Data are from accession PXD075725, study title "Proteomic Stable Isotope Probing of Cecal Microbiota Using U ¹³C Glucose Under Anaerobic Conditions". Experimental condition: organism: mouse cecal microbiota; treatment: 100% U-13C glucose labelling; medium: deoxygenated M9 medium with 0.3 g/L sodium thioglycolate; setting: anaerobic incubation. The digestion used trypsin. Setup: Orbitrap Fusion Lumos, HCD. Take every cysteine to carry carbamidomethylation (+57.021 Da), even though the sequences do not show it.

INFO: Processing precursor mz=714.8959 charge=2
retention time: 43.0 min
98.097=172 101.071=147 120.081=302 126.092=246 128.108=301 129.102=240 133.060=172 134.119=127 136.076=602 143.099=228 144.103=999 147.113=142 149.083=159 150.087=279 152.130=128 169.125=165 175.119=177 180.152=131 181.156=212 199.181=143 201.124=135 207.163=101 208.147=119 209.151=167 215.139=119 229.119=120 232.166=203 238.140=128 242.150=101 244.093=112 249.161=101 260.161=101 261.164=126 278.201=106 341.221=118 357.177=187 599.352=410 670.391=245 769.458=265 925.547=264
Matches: {"IDQFGVVAPNIQK": "confident, 99%"}
Chemical formula: C65H105N17O19
Precursor error: -0.0 ppm
Matched intensity: 30%
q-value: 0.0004
Neutral mass: 1427.777 Da
Order not shown by the fragments: I1-D2, G5-V6, P9-Q12
What each peak is: y1 +K = 147.11 | y5 = 599.35 | y6 +A = 670.39 | y7 +V = 769.46 | y9 +GV = 925.55 | b2 +ID = 229.12 | b3 +Q = 357.18 | y1-H2O = 129.10 | a2 = 201.12 | Q immonium = 101.07 | F immonium = 120.08